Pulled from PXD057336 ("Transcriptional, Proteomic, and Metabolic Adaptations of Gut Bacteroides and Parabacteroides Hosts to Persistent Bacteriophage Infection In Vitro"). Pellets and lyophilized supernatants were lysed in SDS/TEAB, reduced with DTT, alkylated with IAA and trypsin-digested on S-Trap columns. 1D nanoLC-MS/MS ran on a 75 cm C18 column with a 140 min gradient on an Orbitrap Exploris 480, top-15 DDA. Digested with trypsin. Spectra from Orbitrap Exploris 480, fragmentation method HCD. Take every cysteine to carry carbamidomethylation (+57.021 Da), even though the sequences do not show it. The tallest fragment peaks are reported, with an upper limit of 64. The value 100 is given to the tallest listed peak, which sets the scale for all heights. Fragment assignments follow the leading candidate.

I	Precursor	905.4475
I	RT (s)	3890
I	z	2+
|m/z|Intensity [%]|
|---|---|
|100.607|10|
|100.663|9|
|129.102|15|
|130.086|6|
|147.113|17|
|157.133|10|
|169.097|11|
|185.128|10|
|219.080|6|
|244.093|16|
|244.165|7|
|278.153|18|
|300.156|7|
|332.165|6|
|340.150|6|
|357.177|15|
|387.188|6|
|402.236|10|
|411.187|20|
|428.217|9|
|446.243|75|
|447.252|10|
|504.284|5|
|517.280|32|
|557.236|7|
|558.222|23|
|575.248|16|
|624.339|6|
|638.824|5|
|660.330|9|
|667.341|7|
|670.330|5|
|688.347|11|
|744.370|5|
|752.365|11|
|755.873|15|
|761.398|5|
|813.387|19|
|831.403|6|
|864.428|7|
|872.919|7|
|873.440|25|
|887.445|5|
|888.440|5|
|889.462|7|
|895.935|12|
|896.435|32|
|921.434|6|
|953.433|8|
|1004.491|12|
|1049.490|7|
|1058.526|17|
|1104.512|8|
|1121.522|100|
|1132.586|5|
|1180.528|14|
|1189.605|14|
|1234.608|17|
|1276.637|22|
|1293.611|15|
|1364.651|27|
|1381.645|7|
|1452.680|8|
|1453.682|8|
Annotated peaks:
y1: 147.113
y2: 278.153
y4: 446.243
y5: 517.280
y7: 761.398
y8: 889.462
y9: 1004.491
y10: 1132.586
y11: 1189.605
y12: 1276.637
y12^2: 638.824
y14^2: 755.873
y15^2: 813.387
b2: 185.128
b3: 300.156
b4: 387.188
b9: 921.434
b10: 1049.490
b11: 1180.528
b12: 1293.611
b13: 1364.651
y1-H2O: 129.102
y1-NH3: 130.086
y3-NH3: 332.165
a2: 157.133
precursor-H2O^2: 896.435
AP internal: 169.097
Interpretation: ALDSFSGKDQMIAPAMK
Assignment confidence: near certain
Formula: C78H128N20O25S2
Precursor mass error: +0.2 ppm
Explained intensity: 47%
Order not shown by the fragments: A1-L2, P14-A15
Looks chimeric with: QDIAM(+15.99)LPAGNDYSQAAK/2 at m/z 904.93, with b2 244.093, b3 357.177, b4 428.217, b5 575.248, y6 667.341, y9 953.433, y11 1121.522, y12 1234.608, y13 1381.645, y14 1452.680